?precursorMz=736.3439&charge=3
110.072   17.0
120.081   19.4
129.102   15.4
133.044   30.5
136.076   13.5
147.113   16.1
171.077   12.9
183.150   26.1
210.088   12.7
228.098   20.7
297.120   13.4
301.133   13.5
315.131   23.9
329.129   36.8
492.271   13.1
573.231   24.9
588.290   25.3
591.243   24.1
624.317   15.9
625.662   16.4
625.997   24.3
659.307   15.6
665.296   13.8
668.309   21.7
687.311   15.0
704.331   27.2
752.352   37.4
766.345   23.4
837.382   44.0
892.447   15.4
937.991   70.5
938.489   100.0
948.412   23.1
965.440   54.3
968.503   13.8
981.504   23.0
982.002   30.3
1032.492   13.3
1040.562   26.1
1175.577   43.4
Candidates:
#1 EEFNALPAC[+57.0215]PIQATC[+57.0215]EAASK (prob. 0.90)
PTMs: carbamidomethylation on C9 and carbamidomethylation on C15 | Chemical formula: C93H147N25O33S2 | Bond coverage: 9 of 19 | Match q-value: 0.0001 | Species: Mus musculus | Observed mass: 2206.010 Da
Fragment assignments: imm. F = 120.081, y1-18 = 129.102, imm. C(cam) = 133.044, y1 = 147.113, int PAC[+57.0215] = 329.129, b5-18 = 573.231, y11^2 = 588.290, b5 = 591.243, y12-18^2 = 659.307, y6 = 665.296, y12^2 = 668.309, b6 = 704.331, y14^2 = 752.352, y7 = 766.345, y8 = 837.382, y9-17 = 948.412, y9 = 965.440, y11 = 1175.577

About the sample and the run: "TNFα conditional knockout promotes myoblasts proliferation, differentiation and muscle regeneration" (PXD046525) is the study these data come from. The sample was obtained from Mus musculus. Proteins were digested with trypsin. Fragmentation by HCD; spectra measured on Orbitrap Exploris 480.